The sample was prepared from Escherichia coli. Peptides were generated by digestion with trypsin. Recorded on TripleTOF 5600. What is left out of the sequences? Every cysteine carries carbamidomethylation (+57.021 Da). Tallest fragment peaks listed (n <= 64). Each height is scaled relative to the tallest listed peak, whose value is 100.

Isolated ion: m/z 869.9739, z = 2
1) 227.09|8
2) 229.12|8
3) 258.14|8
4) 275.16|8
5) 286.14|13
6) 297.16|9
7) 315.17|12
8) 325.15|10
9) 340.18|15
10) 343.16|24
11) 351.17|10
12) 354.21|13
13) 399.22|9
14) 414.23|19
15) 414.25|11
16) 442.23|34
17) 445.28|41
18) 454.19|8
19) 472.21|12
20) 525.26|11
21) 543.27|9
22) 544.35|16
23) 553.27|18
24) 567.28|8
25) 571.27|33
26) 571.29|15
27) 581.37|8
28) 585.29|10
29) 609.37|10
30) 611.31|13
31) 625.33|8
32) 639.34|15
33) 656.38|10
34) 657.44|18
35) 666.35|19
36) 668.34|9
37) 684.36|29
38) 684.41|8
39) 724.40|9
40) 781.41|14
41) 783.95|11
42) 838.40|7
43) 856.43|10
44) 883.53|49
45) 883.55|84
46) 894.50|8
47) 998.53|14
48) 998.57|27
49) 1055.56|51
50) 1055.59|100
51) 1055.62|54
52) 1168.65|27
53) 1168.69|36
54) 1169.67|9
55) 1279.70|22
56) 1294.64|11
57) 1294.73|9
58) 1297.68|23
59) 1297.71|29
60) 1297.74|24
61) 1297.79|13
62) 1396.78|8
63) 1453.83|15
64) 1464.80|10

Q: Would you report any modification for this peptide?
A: No, there is none to report.

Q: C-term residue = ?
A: It is lysine (K).

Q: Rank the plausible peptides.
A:
1. GDLGVEIGDPELVGIQK [99%]

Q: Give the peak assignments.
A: {"258.14": "a3+", "286.14": "b3+", "315.17": "a4+", "325.15": "b4-H2O+", "343.16": "b4+", "442.23": "b5+", "445.28": "y4+", "544.35": "y5+", "553.27": "b6-H2O+", "571.27": "b6+", "657.44": "y6+", "666.35": "b7-H2O+", "684.36": "b7+", "783.95": "y15++", "838.40": "b9-H2O+", "883.53": "y8+", "998.57": "y9+", "1055.56": "y10+", "1168.65": "y11+", "1279.70": "y12-H2O+", "1294.64": "b13+", "1297.71": "y12+", "1396.78": "y13+"}

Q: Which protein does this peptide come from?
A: Pyruvate kinase II (pykA, P21599), residues 251 to 267.